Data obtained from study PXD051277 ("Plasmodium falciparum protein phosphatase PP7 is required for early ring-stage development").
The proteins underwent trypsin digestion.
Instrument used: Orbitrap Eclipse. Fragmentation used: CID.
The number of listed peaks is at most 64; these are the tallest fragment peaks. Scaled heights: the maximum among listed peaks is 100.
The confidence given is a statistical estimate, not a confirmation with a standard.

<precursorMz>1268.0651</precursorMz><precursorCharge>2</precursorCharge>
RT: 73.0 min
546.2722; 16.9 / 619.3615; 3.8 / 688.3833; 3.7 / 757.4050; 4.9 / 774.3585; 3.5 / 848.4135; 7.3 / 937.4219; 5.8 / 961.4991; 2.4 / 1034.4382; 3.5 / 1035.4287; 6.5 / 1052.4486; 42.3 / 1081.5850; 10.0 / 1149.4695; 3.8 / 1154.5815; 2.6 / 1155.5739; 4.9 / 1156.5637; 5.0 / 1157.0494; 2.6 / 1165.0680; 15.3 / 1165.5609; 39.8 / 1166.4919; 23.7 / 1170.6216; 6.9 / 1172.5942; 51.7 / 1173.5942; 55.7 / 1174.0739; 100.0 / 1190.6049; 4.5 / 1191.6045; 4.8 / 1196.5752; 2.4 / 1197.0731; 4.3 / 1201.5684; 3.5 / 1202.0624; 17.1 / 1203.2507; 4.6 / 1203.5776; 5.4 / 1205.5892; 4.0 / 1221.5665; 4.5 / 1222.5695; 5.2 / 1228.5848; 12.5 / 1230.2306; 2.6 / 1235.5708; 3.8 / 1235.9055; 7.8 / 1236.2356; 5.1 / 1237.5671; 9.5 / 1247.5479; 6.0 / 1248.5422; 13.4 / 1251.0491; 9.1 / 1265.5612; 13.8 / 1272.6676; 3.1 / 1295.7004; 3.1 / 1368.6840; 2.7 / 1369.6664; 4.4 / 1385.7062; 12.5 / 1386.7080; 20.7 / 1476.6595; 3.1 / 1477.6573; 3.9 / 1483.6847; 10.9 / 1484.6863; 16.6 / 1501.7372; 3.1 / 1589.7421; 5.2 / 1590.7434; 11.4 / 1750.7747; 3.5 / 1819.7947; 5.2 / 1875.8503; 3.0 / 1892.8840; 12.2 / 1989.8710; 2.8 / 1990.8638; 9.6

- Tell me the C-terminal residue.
  Lysine [K].

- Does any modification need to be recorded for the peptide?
  Yes, it has a TMT 6/10/11-plex tag on the N-terminus, carbamidomethylation on C13, phosphorylation on S14 and a TMT 6/10/11-plex tag on K17.

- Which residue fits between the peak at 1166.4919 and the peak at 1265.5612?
  The separation is 99.0693, consistent with valine (V) at residue mass 99.0684.

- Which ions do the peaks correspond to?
  m/z 619.3615: y3+
m/z 1483.6847: y10+
m/z 1989.8710: y14+
m/z 546.2722: b3+
m/z 774.3585: b5+
m/z 937.4219: b6+
m/z 1052.4486: b7+
m/z 1166.4919: b8+
m/z 1265.5612: b9+
m/z 1476.6595: b11+
m/z 1589.7421: b12+
m/z 688.3833: y4-H3PO4+
m/z 848.4135: y5-H3PO4+
m/z 961.4991: y6-H3PO4+
m/z 1172.5942: y8-H3PO4+
m/z 1385.7062: y10-H3PO4+
m/z 1034.4382: b7-H2O+
m/z 1035.4287: b7-NH3+
m/z 1149.4695: b8-NH3+
m/z 1247.5479: b9-H2O+
m/z 1248.5422: b9-NH3+
m/z 1237.5671: a9+
m/z 1173.5942: y8-H3PO4+ M+1
m/z 1386.7080: y10-H3PO4+ M+1
m/z 1477.6573: b11+ M+1
m/z 1484.6863: y10+ M+1

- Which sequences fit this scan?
  * [TMT6plex]-SNDNNYDNVPNIC[Carbamidomethyl]S[Phospho]NEK[TMT6plex], very strong, 99%

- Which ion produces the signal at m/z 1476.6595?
  mz=1476.6595; ion=b11+; description=the first 11 residues (SNDNNYDNVPN), charge 1+

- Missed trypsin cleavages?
  None were missed.

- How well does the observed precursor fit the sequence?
  The calculated m/z equals 1268.0648; accordingly, the error equals +0.2 ppm.

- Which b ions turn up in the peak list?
  b3, b5, b6, b7, b8, b9, b11 and b12.